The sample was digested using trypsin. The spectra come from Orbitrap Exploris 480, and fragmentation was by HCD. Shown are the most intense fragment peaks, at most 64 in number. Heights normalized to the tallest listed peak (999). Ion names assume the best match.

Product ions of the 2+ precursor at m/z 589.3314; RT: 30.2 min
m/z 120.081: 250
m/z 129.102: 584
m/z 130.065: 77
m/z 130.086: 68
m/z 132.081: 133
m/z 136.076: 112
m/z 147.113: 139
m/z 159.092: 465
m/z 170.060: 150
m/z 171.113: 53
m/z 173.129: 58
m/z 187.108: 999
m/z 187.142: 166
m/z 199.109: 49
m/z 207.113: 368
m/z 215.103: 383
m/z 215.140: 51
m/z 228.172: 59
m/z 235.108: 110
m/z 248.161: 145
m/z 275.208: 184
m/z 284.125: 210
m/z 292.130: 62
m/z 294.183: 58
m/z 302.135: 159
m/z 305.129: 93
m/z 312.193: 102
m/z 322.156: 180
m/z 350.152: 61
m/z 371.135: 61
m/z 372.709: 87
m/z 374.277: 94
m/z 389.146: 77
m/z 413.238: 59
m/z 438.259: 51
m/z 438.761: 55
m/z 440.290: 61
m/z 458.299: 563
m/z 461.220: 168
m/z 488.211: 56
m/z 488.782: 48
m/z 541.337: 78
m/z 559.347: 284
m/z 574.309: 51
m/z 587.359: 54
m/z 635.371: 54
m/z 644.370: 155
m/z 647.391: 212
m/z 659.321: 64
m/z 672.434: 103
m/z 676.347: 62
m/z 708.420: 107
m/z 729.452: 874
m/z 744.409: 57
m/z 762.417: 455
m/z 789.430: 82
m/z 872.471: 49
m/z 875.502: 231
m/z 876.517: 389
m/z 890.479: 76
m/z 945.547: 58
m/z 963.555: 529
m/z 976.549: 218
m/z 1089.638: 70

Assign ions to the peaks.
y1 +K (147.113) | y2 +T (248.161) | y4 +PI (458.299) | y5 +T (559.347) | y6 +I (672.434) | y7 +G (729.452) | y8 +F (876.517) | y8++ (438.761) | y9 +S (963.555) | b2 +DV (215.103) | b3 +S (302.135) | y1-H2O (129.102) | y1-NH3 (130.086) | y4-H2O (440.290) | y5-H2O (541.337) | y9-H2O (945.547) | b3-H2O (284.125) | b5-H2O (488.211) | a2 (187.108) | internal GI (171.113) | internal TP (199.109) | internal SF-CO (207.113) | internal IT (215.140) | internal SF (235.108) | internal SFG (292.130) | internal ITP-H2O (294.183) | internal ITP (312.193) | internal TPIT (413.238) | imm(F) (120.081)

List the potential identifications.
DVSFGITPITK [very high, 99%]

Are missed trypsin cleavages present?
The peptide contains none.

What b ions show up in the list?
b2 and b3.

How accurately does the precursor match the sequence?
Error in ppm: +7.8 (calculated m/z 589.3268).